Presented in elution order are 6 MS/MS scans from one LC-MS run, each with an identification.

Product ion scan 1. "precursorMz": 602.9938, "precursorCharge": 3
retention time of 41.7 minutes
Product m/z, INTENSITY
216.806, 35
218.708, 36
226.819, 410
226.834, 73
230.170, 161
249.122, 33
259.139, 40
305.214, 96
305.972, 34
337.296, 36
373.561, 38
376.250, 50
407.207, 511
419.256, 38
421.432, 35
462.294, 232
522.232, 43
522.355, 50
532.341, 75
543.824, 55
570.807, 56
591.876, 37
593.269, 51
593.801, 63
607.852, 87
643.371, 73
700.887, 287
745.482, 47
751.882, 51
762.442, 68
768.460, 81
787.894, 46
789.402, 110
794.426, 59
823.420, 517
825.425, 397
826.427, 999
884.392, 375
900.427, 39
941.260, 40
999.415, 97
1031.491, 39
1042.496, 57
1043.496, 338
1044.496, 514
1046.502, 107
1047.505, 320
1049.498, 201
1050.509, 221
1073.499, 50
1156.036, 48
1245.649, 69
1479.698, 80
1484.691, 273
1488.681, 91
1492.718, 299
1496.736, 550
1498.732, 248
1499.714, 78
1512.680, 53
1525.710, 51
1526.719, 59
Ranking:
1. [TMTpro]-AK[TMTpro]DYQADMTR	99%
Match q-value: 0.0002
Stretches of unproven order: M8-R10
Explained peaks: 407.21 [y3 +MTR] | 522.23 [y4 +D] | 593.27 [y5 +A] | 884.39 [y7 +YQ] | 999.42 [y8 +D] | 376.25 [b1 +[TMTpro]-A] | 462.29 [b3++ +K[TMTpro]D] | 543.82 [b4++ +Y] | 607.85 [b5++ +Q] | 643.37 [b6++ +A] | 700.89 [b7++ +D] | 259.14 [y2-NH3] | 305.21 [tag ion]

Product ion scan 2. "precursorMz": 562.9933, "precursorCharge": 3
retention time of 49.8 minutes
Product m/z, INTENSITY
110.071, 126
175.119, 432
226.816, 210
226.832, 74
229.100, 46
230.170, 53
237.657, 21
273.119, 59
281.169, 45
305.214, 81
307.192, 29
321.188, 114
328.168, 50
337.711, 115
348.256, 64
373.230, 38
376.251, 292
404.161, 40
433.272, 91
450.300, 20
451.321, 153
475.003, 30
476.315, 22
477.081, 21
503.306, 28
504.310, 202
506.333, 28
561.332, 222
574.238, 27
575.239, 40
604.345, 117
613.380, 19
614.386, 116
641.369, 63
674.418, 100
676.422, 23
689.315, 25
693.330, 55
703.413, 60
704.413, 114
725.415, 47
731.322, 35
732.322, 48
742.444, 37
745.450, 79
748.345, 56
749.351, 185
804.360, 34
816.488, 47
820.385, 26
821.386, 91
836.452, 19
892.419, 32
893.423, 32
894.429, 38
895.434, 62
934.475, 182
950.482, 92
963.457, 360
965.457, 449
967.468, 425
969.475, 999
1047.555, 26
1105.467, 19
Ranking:
1. [TMTpro]-QQLAAEQYK[TMTpro]	90%
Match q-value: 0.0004
Stretches of unproven order: none
Explained peaks: 451.32 [y1 +K[TMTpro]] | 614.39 [y2 +Y] | 742.44 [y3 +Q] | 433.27 [b1 +[TMTpro]-Q] | 561.33 [b2 +Q] | 674.42 [b3 +L] | 745.45 [b4 +A] | 816.49 [b5 +A] | 725.42 [y3-NH3] | 305.21 [tag ion]

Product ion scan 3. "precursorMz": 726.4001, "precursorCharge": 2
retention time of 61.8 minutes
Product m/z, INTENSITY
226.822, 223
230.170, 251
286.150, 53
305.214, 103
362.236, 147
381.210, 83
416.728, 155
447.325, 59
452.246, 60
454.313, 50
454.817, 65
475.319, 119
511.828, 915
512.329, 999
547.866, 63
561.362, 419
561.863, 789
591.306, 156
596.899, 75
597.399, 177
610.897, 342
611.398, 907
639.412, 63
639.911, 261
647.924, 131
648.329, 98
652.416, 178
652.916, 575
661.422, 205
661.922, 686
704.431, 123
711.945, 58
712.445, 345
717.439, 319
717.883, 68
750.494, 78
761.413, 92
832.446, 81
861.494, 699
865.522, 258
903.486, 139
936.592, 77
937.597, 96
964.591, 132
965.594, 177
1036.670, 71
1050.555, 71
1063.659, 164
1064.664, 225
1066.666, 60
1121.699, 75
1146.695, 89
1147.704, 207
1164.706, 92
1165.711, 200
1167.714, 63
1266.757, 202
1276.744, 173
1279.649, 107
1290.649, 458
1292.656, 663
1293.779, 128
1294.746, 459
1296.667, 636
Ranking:
1. [TMTpro]-GNDGIAAFVQR	90%
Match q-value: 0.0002
Stretches of unproven order: N2-D3, V9-R11
Explained peaks: 861.49 [y8] | 362.24 [b1 +[TMTpro]-G] | 591.31 [b3 +ND] | 648.33 [b4 +G] | 761.41 [b5 +I] | 832.45 [b6 +A] | 903.49 [b7 +A] | 1050.56 [b8 +F] | 286.15 [y2-NH3] | 717.88 [precursor-NH3++] | 305.21 [tag ion]

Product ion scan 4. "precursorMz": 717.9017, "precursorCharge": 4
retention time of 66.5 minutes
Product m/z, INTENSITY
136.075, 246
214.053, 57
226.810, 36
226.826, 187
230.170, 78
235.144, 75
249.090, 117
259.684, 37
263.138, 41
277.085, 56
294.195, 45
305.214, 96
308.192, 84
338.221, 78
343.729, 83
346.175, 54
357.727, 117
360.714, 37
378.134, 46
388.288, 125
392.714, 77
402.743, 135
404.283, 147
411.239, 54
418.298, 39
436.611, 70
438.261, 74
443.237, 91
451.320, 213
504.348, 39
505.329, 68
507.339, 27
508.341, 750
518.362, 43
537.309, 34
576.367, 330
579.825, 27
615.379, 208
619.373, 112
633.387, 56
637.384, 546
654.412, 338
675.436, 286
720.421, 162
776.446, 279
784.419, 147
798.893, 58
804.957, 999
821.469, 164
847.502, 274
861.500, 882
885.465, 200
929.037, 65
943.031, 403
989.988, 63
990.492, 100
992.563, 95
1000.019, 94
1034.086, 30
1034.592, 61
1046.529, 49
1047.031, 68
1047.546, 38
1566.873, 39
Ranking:
1. [TMTpro]-VTAVEAK[TMTpro]EDGIYVTM[Oxidation]EGK[TMTpro]	99%
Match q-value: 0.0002
Stretches of unproven order: E5-K7, E8-D9
Explained peaks: 451.32 [y1 +K[TMTpro]] | 508.34 [y2 +G] | 637.38 [y3 +E] | 784.42 [y4 +M[Oxidation]] | 392.71 [y4++] | 885.47 [y5 +T] | 443.24 [y5++] | 404.28 [b1 +[TMTpro]-V] | 505.33 [b2 +T] | 576.37 [b3 +A] | 675.44 [b4 +V] | 654.41 [b7++ +EAK[TMTpro]] | 776.45 [b9++ +ED] | 804.96 [b10++ +G] | 861.50 [b11++ +I] | 943.03 [b12++ +Y] | 992.56 [b13++ +V] | 619.37 [y3-H2O] | 720.42 [y4-CH4SO] | 360.71 [y4-CH4SO++] | 821.47 [y5-CH4SO] | 411.24 [y5-CH4SO++] | 1034.09 [b14-H2O++] | 235.14 [int. YV-CO] | 249.09 [int. TM[Oxidation]] | 263.14 [int. YV] | 277.09 [int. M[Oxidation]E] | 378.13 [int. TM[Oxidation]E] | 504.35 [int. AK[TMTpro]] | 615.38 [int. EAK[TMTpro]-H2O] | 633.39 [int. EAK[TMTpro]] | 136.08 [immonium Y] | 305.21 [tag ion] | 1034.59 [b14-H2O++ isotope]

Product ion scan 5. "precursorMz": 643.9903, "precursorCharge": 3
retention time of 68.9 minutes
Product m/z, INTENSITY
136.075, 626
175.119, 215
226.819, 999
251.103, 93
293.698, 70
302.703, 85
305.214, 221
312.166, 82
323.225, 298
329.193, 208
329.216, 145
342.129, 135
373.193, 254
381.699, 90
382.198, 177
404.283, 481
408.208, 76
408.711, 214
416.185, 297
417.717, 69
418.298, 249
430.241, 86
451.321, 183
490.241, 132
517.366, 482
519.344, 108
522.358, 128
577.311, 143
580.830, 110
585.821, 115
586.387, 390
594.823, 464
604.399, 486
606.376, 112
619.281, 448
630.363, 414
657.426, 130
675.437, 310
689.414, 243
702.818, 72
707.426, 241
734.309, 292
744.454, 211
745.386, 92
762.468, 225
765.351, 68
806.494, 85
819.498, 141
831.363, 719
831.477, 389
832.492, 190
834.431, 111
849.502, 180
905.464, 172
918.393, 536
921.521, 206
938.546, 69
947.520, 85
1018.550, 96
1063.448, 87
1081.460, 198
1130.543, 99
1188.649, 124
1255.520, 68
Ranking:
1. [TMTpro]-VLSASSYSPDEWER	99%
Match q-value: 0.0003
Stretches of unproven order: W12-E13
Explained peaks: 175.12 [y1 +R] | 490.24 [y3 +WE] | 619.28 [y4 +E] | 734.31 [y5 +D] | 831.36 [y6 +P] | 416.19 [y6++] | 918.39 [y7 +S] | 1081.46 [y8 +Y] | 1255.52 [y10 +SS] | 404.28 [b1 +[TMTpro]-V] | 517.37 [b2 +L] | 604.40 [b3 +S] | 675.44 [b4 +A] | 762.47 [b5 +S] | 849.50 [b6 +S] | 1063.45 [y8-H2O] | 586.39 [b3-H2O] | 657.43 [b4-H2O] | 744.45 [b5-H2O] | 251.10 [int. SY] | 342.13 [int. PDE] | 136.08 [immonium Y] | 305.21 [tag ion]

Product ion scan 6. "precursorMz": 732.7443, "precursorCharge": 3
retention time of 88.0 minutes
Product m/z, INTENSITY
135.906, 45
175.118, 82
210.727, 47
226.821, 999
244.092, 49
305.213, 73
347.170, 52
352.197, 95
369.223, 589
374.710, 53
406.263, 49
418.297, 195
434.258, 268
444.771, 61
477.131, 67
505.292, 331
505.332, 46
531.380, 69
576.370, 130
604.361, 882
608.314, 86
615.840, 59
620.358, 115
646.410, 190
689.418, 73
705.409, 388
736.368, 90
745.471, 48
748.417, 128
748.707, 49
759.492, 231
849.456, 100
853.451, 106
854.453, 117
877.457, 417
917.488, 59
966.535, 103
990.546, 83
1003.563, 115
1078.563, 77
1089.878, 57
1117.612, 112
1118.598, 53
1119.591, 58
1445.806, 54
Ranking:
1. [TMTpro]-IIDLEDNLLDQQIPPR	99%
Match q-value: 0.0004
Stretches of unproven order: E5-D6, D10-I13
Explained peaks: 175.12 [y1 +R] | 369.22 [y3 +PP] | 853.45 [y7] | 966.54 [y8 +L] | 418.30 [b1 +[TMTpro]-I] | 531.38 [b2 +I] | 646.41 [b3 +D] | 759.49 [b4 +L] | 1003.56 [b6 +ED] | 1117.61 [b7 +N] | 352.20 [y3-NH3] | 305.21 [tag ion]

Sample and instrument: Digestion: trypsin. Source instrument: Orbitrap Fusion Lumos.